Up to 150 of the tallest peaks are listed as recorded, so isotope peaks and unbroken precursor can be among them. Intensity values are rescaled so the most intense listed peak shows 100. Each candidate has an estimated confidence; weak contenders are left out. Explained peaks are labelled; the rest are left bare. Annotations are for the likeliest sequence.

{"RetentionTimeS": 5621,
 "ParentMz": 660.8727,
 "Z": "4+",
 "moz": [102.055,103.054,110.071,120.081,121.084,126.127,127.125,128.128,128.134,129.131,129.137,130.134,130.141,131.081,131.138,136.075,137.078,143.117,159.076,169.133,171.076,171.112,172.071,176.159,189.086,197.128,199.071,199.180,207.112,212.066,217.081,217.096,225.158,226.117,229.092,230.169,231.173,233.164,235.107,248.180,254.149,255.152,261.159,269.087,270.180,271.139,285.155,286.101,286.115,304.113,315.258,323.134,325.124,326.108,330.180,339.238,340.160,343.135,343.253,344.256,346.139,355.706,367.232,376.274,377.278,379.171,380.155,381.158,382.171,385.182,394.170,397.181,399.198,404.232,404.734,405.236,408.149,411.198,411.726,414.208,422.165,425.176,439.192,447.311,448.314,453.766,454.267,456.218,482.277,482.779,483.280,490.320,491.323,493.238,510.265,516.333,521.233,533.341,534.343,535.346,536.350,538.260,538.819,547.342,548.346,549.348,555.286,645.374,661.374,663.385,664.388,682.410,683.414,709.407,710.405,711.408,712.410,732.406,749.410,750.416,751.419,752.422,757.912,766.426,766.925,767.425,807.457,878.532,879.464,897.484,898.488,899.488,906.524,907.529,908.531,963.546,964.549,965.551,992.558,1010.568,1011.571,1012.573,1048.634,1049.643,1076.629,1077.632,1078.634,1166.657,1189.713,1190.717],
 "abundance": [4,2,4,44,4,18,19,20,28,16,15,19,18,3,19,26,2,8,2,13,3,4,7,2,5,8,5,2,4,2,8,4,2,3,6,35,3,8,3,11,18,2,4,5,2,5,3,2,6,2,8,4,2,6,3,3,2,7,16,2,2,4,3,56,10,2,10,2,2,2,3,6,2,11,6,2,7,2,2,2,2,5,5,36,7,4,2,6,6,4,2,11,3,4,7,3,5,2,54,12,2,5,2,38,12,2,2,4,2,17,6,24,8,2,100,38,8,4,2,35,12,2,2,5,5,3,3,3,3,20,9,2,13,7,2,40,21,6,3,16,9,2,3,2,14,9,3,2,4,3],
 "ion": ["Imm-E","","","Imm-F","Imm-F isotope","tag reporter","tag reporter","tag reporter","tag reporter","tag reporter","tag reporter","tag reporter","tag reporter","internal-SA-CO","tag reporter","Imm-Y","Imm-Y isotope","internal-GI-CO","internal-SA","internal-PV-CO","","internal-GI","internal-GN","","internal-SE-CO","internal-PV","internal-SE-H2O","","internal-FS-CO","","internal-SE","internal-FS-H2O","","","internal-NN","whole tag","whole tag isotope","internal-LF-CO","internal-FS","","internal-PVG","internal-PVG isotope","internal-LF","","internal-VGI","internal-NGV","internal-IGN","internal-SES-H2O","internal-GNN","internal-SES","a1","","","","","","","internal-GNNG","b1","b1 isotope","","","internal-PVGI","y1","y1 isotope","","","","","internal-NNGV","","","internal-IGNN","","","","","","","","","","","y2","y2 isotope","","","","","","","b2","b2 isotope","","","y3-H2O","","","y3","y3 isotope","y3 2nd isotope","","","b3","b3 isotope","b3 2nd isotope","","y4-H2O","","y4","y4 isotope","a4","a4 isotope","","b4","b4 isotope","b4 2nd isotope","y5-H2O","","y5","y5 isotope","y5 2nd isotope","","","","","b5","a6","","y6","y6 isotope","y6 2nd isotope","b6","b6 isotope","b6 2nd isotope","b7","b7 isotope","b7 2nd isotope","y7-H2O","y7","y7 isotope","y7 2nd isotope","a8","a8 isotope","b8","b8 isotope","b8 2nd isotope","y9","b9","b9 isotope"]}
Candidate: [TMT6plex]-IFGYPVGIIGNNGVLFSESAK[TMT6plex] - 0.99
Calculated mass: 2639.4729 Da
Precursor error: -4.2 ppm
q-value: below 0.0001
Protein: Methylcrotonoyl-CoA carboxylase beta chain, mitochondrial (Mccc2, Q3ULD5)
Taxon: Mus musculus

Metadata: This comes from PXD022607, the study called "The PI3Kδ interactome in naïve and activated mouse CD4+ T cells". Organism of origin: Mus musculus. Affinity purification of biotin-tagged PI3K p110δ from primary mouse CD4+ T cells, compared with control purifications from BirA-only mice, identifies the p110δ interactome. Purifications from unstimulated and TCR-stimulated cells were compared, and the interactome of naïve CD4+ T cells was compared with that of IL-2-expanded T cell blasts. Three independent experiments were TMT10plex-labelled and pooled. Streptavidin pull-down of p110δ-AviTag or control from lysates; in-gel trypsin digestion; TMT10plex labelling; high-pH reversed-phase fractionation; nLC-MS/MS on Q Exactive Plus with HCD. Recorded for this sample: material: CD4+ T cell blasts; extract: streptavidin affinity purification; mixed: p110δ-AviTag vs control pull-down, unstimulated vs TCR-stimulated. Protein cleavage by trypsin. The mass spectrometer used was Q Exactive Plus, with HCD as the fragmentation method.